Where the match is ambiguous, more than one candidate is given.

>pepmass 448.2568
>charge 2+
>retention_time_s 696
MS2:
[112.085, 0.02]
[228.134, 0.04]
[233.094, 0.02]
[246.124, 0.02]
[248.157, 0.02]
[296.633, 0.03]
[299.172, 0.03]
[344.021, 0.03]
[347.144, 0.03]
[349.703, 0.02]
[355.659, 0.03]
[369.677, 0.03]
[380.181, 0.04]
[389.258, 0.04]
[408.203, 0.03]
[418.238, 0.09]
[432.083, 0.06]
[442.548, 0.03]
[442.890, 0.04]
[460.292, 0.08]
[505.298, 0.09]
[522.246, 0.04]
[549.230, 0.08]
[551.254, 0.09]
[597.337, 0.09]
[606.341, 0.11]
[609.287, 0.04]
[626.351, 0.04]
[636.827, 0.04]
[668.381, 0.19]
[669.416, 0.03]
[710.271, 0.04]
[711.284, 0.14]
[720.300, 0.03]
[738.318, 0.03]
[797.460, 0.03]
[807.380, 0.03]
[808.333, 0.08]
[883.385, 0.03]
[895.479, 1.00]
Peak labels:
389.26: y3
460.29: y4
597.34: y5
668.38: y6
228.13: b2
299.17: b3
112.09: imm R-NH3
Best candidate: VQAHATLR (0.99)
Mods: none
Intensity explained: 17%
Cleavages seen: 4 of 7
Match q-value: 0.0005
Neutral mass: 894.499 Da
Residues the ladder does not order: V1-Q2, T6-R8

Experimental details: Digestion of the proteins employed trypsin.